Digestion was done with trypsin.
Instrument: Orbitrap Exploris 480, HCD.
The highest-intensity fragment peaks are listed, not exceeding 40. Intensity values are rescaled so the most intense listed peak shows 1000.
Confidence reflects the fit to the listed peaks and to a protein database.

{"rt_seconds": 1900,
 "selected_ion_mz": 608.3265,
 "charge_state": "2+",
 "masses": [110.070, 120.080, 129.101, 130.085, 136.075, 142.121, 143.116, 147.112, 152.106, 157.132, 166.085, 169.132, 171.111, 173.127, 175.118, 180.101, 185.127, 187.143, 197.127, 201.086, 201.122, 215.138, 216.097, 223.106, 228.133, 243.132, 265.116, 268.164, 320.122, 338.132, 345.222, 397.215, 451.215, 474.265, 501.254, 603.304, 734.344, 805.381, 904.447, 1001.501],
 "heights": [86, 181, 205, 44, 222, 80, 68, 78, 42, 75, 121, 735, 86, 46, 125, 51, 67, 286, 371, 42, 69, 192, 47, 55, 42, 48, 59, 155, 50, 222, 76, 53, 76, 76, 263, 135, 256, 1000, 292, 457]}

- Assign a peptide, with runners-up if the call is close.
  LTPVAMEEGLR, 0.99

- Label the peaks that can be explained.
  175.118 -> y1 | 345.222 -> y3 | 474.265 -> y4 | 603.304 -> y5 | 734.344 -> y6 | 805.381 -> y7 | 904.447 -> y8 | 1001.501 -> y9 | 501.254 -> y9^2 | 215.138 -> b2 | 197.127 -> b2-18 | 187.143 -> a2 | 143.116 -> internal VA-28 | 171.111 -> internal VA | 268.164 -> internal PVA

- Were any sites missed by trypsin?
  None were missed.